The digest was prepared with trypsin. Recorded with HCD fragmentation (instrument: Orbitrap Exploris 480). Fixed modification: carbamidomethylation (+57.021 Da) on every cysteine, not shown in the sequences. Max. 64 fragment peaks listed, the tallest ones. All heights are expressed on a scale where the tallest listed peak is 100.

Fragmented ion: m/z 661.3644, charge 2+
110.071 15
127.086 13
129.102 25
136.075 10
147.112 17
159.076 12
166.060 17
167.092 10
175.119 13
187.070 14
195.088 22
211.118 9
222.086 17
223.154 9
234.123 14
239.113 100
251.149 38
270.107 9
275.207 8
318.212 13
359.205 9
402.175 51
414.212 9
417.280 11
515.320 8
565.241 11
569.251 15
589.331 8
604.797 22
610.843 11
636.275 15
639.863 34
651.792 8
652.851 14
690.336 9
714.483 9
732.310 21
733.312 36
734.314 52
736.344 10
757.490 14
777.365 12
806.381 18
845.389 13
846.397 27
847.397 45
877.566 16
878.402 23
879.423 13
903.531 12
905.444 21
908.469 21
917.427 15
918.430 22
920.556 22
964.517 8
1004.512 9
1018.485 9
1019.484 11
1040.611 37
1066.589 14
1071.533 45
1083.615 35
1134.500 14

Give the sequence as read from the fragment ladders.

Converting the precursor at m/z 661.3644 (2+) to neutral mass gives 1320.714 Da.

y ions, from the C-terminus, starting at water plus a proton (19.018):
y1 147.112: +128.094 = K
y2 318.212: +171.100 = K(+43.01)
y3 417.280: +99.068 = V
y 757.490: +340.210 = a stretch that the mass alone does not identify
y 920.556: +163.066 = Y
y 1083.615: +163.059 = Y
What is left from the last y ion to MH+: 238.11 = perhaps H + T (order unknown)

With a proton (1.007) as the starting point, the b ladder from the N-terminus reads:
b2 239.113: +238.106 = perhaps H + T (order unknown)
b3 402.175: +163.062 = Y
b4 565.241: +163.066 = Y
b5 636.275: +71.034 = A
b7 806.381: +170.106 = perhaps A + V, or G + L/I (order unknown)
b8 905.444: +99.063 = V
b9 1004.512: +99.068 = V
Difference between MH+ less water and the last b ion: 299.20 = a stretch that the mass alone does not identify

So far the sequence reads [238.106]YYA[170.106]VVK[Carbamyl]K, with masses in place of the unread parts.

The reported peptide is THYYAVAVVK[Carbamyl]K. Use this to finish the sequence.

Gap 238.106 -> TH (238.107)
Gap 170.106 -> VA (170.106)
The peptide's calculated mass is 1320.719 Da.

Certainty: 0.90
Assigned peaks: 110.071 is Imm-H | 129.102 is y1-H2O | 136.075 is Imm-Y | 147.112 is y1 | 211.118 is a2 | 239.113 is b2 | 318.212 is y2 | 402.175 is b3 | 417.280 is y3 | 565.241 is b4 | 610.843 is y10^2+ | 636.275 is b5 | 652.851 is parent-NH3^2+ | 757.490 is y7 | 806.381 is b7 | 903.531 is y8-NH3 | 905.444 is b8 | 920.556 is y8 | 1004.512 is b9 | 1066.589 is y9-NH3 | 1083.615 is y9